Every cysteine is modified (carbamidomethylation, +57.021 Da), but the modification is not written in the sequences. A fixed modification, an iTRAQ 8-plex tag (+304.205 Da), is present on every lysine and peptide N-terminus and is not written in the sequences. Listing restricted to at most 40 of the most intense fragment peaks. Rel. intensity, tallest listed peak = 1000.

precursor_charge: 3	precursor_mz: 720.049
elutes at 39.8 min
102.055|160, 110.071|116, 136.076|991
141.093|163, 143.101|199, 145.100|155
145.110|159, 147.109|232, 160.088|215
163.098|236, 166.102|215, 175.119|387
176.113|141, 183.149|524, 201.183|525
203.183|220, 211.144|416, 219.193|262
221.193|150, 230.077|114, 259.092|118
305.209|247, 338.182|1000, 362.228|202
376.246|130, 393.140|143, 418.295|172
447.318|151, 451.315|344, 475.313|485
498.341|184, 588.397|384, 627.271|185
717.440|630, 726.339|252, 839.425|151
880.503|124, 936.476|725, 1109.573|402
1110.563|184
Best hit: GILEYNDLPLVSSDYR
Match probability: 0.99
Modifications: only the fixed ones
Calculated mass: 2157.1261 Da
Taxon: Microcystis aeruginosa
Residues whose order the peaks leave open: N6-D7, S12-D14
Explained peaks:
338.182: y2+
136.076: imm Y
936.476: y8+
717.440: b4+
183.149: internal LP-CO
475.313: b2+
211.144: internal LP
1109.573: b7+
175.119: y1+
588.397: b3+
726.339: y6+
305.209: tag ion
362.228: b1+
627.271: y5+
102.055: imm E
447.318: a2+
839.425: y7+
393.140: internal YND
880.503: b5+
230.077: internal ND

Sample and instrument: The sample material stems from Microcystis aeruginosa. The sample: strain: FACHB-905; material: cells; medium: BG-11 with varied phosphorus; time: 7 days; mixed conditions: phosphorus 5.4 mg/L (2 replicates), 0.054 mg/L (3 replicates), 0 mg/L (3 replicates); fraction: SCX fraction 7. Protein cleavage by trypsin. The instrument was Q Exactive HF, and the fragmentation method was HCD.